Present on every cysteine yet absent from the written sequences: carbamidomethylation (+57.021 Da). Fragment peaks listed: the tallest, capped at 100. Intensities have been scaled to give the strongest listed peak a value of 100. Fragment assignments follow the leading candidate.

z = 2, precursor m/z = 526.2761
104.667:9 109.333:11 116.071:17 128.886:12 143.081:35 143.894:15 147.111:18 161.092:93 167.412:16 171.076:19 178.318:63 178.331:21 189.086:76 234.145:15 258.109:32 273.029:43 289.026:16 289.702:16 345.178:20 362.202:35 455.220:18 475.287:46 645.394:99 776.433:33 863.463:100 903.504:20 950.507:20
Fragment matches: 147.111 [y(1) +K]; 234.145 [y(2) +S]; 362.202 [y(3) +Q]; 475.287 [y(4) +L]; 645.394 [y(6) +GL]; 776.433 [y(7) +M]; 863.463 [y(8) +S]; 189.086 [b(2) +TS]; 345.178 [y(3)-NH3]; 171.076 [b(2)-H2O]; 258.109 [b(3)-H2O]; 161.092 [a(2)]
First choice: TSSMGLLQSK
Match probability: 99%
Calculated monoisotopic mass: 1050.5379 Da | Mass error: -0.3 ppm | Bonds covered: 7 of 9 | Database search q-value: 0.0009 | Observed mass: 1050.538 Da | Stretches of unproven order: T1-S2, G5-L6

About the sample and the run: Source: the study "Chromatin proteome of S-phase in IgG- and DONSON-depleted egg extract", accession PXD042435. The sample was prepared from Xenopus laevis. Chromatin isolated, run 1 cm on 5-20% gradient gel, cut into 10 bands, in-gel trypsin digestion, nano LC-MS/MS 30 min gradient on Orbitrap Fusion Lumos, data-dependent acquisition. Protein cleavage by trypsin. MS/MS acquired on Orbitrap Fusion Lumos.